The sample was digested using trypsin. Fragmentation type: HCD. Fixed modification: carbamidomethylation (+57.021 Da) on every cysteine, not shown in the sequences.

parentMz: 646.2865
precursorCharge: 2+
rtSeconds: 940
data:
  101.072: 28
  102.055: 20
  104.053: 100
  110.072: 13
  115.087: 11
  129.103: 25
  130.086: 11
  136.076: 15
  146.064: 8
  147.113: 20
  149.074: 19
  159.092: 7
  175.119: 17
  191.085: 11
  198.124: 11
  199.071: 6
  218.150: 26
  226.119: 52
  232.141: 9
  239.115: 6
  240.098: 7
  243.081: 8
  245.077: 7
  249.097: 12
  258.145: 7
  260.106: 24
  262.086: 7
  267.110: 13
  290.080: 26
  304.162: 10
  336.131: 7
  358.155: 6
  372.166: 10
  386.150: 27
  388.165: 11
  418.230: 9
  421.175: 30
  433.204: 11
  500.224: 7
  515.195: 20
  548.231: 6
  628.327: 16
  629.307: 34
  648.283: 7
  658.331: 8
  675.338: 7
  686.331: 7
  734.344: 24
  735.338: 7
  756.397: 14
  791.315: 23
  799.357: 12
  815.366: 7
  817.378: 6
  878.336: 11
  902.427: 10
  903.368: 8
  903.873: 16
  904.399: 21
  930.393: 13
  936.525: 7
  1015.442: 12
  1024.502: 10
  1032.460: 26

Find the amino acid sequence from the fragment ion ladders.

Precursor m/z 646.2865 at 2+ works out to 1290.558 Da neutral mass.

y-ion ladder, read starting at the C-terminus, from H2O plus a proton (19.018):
y1 175.119: +156.101 = R
y2 304.162: +129.043 = E
y3 433.204: +129.042 = E
y4 548.231: +115.027 = D
y6 791.315: +243.084 = a gap (could be D + Q, or E + N, or G + W, in either order)
y7 904.399: +113.084 = L/I
y8 1032.460: +128.061 = Q
Remainder from the last y ion to MH+: 259.11 = a gap (could be C(+57.02) + V, or M + Q, in either order)

Start at 1.007 (a proton) and follow the b series from the N-terminus:
b2 260.106: +259.099 = a gap (could be C(+57.02) + V, or M + Q, in either order)
b3 388.165: +128.059 = Q

Combined: {259.099}QL{243.084}DEER. These steps give only the mass of each gap. Read L as L or I.

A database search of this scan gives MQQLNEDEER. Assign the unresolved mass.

The gap of 259.099 is MQ, calculated 259.099.
The gap of 243.084 is NE, calculated 243.086.
Peptide mass: 1290.551 Da (calculated).

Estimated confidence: 0.99
Explained peaks:
101.072 imm Q
102.055 imm E
104.053 imm M
175.119 y1
243.081 b2-NH3
260.106 b2
304.162 y2
388.165 b3
433.204 y3
548.231 y4
791.315 y6
904.399 y7
1015.442 y8-NH3
1032.460 y8
Further peaks fit a co-eluting peptide: MSDRPVEDEDDDDAEAK [z=3] - y1 147.113, y2 218.150, y4 418.230, y6 648.283, b6 686.331, b7 815.366, y8 878.336, b8 930.393